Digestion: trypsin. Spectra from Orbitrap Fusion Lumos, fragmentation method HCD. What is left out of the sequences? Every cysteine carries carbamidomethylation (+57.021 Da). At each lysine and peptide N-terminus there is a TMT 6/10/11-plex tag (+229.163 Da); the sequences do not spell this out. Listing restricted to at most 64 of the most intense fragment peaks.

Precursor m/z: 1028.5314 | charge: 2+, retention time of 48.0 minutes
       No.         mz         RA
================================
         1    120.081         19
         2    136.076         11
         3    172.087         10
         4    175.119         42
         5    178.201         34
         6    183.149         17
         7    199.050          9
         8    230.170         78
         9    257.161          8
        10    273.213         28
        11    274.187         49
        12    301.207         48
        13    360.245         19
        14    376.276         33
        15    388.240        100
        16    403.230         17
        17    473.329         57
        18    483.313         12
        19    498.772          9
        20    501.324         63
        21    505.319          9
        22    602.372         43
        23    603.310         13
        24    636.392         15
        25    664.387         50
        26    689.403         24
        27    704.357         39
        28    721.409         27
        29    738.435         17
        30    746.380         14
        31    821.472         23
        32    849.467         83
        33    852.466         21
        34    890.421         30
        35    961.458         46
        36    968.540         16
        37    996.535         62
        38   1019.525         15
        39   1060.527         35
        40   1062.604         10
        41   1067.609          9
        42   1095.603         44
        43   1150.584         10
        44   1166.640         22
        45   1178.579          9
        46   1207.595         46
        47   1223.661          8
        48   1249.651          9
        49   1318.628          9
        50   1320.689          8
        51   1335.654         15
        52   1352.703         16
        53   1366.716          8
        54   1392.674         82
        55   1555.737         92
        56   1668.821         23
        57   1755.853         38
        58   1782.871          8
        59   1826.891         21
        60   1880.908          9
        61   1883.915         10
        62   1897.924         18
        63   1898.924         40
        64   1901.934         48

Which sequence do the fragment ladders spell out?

The neutral mass is 2055.048 Da for the 2+ precursor at m/z 1028.5314.

y fragments, read from the C-terminus, starting with one water and one proton (19.018):
y1 175.119: +156.101 = R
y2 274.187: +99.068 = V
y3 403.230: +129.043 = E
y5 603.310: +200.080 = a gap (could be A + E, in either order)
y6 704.357: +101.047 = T
y? 890.421: +186.064 = a gap (could be W, or A + D, or E + G, in either order)
y? 961.458: +71.037 = A
y? 1060.527: +99.069 = V
y? 1207.595: +147.068 = F
y? 1335.654: +128.059 = Q
y? 1392.674: +57.020 = G
y? 1555.737: +163.063 = Y
y? 1668.821: +113.084 = L/I
y? 1755.853: +87.032 = S
Intact peptide (MH+) less the final y ion: 300.20 = A with the terminal +229.16

With a proton (1.007) as the starting point, the b ladder from the N-terminus reads:
b1 301.207: +300.200 = A with the terminal +229.16
b2 388.240: +87.033 = S
b3 501.324: +113.084 = L/I
b4 664.387: +163.063 = Y
b5 721.409: +57.022 = G
b6 849.467: +128.058 = Q
b7 996.535: +147.068 = F
b8 1095.603: +99.068 = V
b9 1166.640: +71.037 = A
b10 1223.661: +57.021 = G
b11 1352.703: +129.042 = E
b? 1782.871: +430.168 = a stretch that the mass alone does not identify
Spacing between the final b ion and MH+ minus water: 255.17 = a gap (could be R + V, in either order)

Reading, N- to C-terminus: ASLYGQFVAGET[200.080]EVR (unresolved stretches are given as masses). Leu and Ile weigh the same, so both are written L.

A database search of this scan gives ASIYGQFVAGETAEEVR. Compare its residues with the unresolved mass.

AE weighs 200.080, for the gap of 200.080.
Calculated mass 2055.048 Da; observed 2055.048 Da.

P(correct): 0.99
Matched peaks: F immonium = 120.08; Y immonium = 136.08; y1 = 175.12; tag ion = 230.17; y2-NH3 = 257.16; a1 = 273.21; y2 = 274.19; b1 = 301.21; a2 = 360.25; b2 = 388.24; y3 = 403.23; a3 = 473.33; b3-H2O = 483.31; b3 = 501.32; y5 = 603.31; a4 = 636.39; b4 = 664.39; y6 = 704.36; b5 = 721.41; a6 = 821.47; b6 = 849.47; y8 = 890.42; y9 = 961.46; a7 = 968.54; b7 = 996.54; precursor-H2O^2+ = 1019.53; y10 = 1060.53; a8 = 1067.61; b8 = 1095.60; b9 = 1166.64; y11 = 1207.60; b10 = 1223.66; y12-NH3 = 1318.63; y12 = 1335.65; b11 = 1352.70; y13 = 1392.67; y14 = 1555.74; y15 = 1668.82; y16 = 1755.85; b15 = 1782.87